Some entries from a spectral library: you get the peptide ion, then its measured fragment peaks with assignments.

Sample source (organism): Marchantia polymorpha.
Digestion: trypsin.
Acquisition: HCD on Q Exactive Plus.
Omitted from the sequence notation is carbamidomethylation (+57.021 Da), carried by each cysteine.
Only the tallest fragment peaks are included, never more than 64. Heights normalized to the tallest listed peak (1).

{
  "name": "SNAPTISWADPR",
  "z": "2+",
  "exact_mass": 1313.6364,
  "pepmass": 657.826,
  "mz": [101.0712, 102.0552, 120.0809, 129.1020, 130.0862, 131.1178, 136.0750, 141.1022, 147.1127, 157.0603, 169.0969, 171.1120, 173.1282, 174.0872, 175.1183, 181.0966, 182.1280, 183.1123, 183.1487, 185.0553, 199.1072, 199.1799, 200.1385, 201.1224, 202.0819, 226.1543, 227.1750, 228.1328, 242.1493, 244.1645, 272.1712, 273.1187, 290.1465, 294.1797, 389.2148, 502.2942, 521.7670, 526.7707, 531.7162, 535.2858, 615.3809, 644.3113, 645.3311, 648.8465, 683.4241, 716.4233, 731.3455, 763.7975, 771.3635, 799.8226, 818.8764, 830.4677, 842.3936, 844.4237, 859.4576, 945.4690, 959.5135, 973.4017, 1042.5305, 1070.5326, 1072.5286, 1087.5907, 1088.5659, 1200.6047],
  "relInt": [0.105, 0.039, 0.152, 0.129, 0.040, 0.037, 0.064, 0.031, 0.102, 0.031, 0.032, 0.038, 0.079, 0.030, 0.130, 0.040, 0.026, 0.056, 0.028, 0.031, 0.055, 0.199, 0.035, 0.053, 0.404, 0.027, 0.087, 0.043, 0.075, 0.116, 1.000, 0.111, 0.036, 0.036, 0.076, 0.071, 0.050, 0.031, 0.030, 0.082, 0.049, 0.037, 0.030, 0.041, 0.026, 0.036, 0.194, 0.042, 0.080, 0.036, 0.037, 0.066, 0.033, 0.065, 0.039, 0.059, 0.112, 0.028, 0.238, 0.048, 0.031, 0.134, 0.056, 0.027],
  "annotation": ["", "", "", "", "", "", "", "int AP-CO", "", "", "int AP", "int PT-CO", "int IS-CO", "a2", "y1", "int PT-H2O", "", "int IS-H2O", "", "b2-NH3", "int PT", "", "", "int IS", "b2", "", "", "", "", "", "y2", "b3", "", "", "", "", "y9(2+)", "", "", "", "", "y5", "", "", "", "", "y6", "", "", "", "", "", "", "y7", "", "y8", "", "", "y9", "", "", "", "", ""]
}
How sure: secure, 99%